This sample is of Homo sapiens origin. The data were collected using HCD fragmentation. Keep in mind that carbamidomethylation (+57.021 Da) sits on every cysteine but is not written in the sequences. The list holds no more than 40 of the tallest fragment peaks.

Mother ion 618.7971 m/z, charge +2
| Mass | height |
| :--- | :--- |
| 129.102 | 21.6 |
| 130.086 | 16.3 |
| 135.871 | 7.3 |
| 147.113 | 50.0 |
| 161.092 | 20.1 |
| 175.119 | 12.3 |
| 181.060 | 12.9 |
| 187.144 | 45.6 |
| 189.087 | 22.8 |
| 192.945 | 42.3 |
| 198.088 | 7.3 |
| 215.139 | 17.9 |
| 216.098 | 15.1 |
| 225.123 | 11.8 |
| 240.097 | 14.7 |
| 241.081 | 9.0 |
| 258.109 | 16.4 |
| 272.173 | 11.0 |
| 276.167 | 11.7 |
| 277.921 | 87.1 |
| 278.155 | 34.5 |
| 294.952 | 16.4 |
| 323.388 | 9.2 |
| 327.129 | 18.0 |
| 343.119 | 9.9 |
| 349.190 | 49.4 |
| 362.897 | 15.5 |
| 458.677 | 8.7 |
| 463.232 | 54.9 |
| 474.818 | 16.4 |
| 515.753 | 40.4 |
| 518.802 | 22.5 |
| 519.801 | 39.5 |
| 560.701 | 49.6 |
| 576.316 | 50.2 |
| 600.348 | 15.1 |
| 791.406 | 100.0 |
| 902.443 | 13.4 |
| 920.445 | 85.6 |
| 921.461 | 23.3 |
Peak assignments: 147.113 (y1 +K), 278.155 (y2 +M), 349.190 (y3 +A), 463.232 (y4 +N), 576.316 (y5 +L), 791.406 (y7 +SQ), 920.445 (y8 +E), 189.087 (b2 +TS), 129.102 (y1-H2O), 130.086 (y1-NH3), 902.443 (y8-H2O), 515.753 (y9-H2O++), 161.092 (a2), 198.088 (int. SQ-H2O), 216.098 (int. SQ), 240.097 (int. QE-H2O), 258.109 (int. QE)
Proposed peptide: TSQESQLNAMK
Confidence in the match: 99%
Monoisotopic mass: 1235.5816 Da
Precursor error: -1.6 ppm
Explained intensity: 54%
Cleavages seen: 8 of 10
Protein match: Integrator complex subunit 12 (INTS12, Q96CB8)
Organism: Homo sapiens
Measured neutral mass: 1235.580 Da
Residues whose order the peaks leave open: T1-S2, S5-Q6